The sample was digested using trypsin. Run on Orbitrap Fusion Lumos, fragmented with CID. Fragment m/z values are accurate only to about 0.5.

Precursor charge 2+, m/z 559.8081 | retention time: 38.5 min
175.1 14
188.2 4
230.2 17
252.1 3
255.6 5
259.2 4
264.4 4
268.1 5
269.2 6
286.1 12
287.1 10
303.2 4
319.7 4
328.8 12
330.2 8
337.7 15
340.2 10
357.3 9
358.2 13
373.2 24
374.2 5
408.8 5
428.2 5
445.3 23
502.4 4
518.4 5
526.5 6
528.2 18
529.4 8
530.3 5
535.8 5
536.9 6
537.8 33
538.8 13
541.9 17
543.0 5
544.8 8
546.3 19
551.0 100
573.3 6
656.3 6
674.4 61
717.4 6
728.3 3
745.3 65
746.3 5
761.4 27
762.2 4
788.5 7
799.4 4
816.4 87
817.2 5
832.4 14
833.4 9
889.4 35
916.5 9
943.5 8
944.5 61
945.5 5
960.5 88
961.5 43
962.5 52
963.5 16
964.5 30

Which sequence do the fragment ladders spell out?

The neutral mass is 1117.602 Da for the 2+ precursor at m/z 559.8081.

y ions in order from the C-terminus, measured from water plus a proton (19.018):
y1 175.1: +156.1 = R
y2 303.2: +128.1 = Q
y3 374.2: +71.0 = A
y5 573.3: +199.1 = possibly A + Q (order not shown)
y6 674.4: +101.1 = T
y7 761.4: +87.0 = S
y8 832.4: +71.0 = A
Step from the last y ion to MH+: 286.2 = G with the terminal +229.16

b-ion ladder, read starting at the N-terminus, from a single proton (1.007):
b1 287.1: +286.1 = G with the terminal +229.16
b2 358.2: +71.1 = A
b4 546.3: +188.1 = possibly G + M, or S + T (order not shown)
b6 745.3: +199.0 = possibly A + Q (order not shown)
b7 816.4: +71.1 = A
b8 944.5: +128.1 = Q
From: last b ion; to: whole peptide (MH+ - H2O); difference: 156.1 = R

So far the sequence reads (tmt)-GAST<gap 199.0>AQR, with masses in place of the unread parts.

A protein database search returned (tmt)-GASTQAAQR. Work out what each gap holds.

QA accounts for the 199.0 gap (calc. 199.096).
Calculated mass 1117.604 Da; observed 1117.602 Da.

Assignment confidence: high, 99%
Peaks accounted for: {"y1": 175.1, "y2": 303.2, "y3": 374.2, "y5": 573.3, "y6": 674.4, "y6++": 337.7, "y7": 761.4, "y8": 832.4, "b1": 287.1, "b2": 358.2, "b4": 546.3, "b6": 745.3, "b7": 816.4, "b8": 944.5, "y2-NH3": 286.1, "y3-NH3": 357.3, "y6-H2O++": 328.8, "b2-H2O": 340.2, "b6-NH3": 728.3, "b7-NH3": 799.4, "a1": 259.2, "a2": 330.2, "a4": 518.4, "a6": 717.4, "a7": 788.5, "a8": 916.5, "b3 or y4": 445.3, "prec-H2O++": 551.0, "b6 isotope": 746.3, "y7 isotope": 762.2, "b7 isotope": 817.2, "y8 isotope": 833.4, "b8 isotope": 945.5}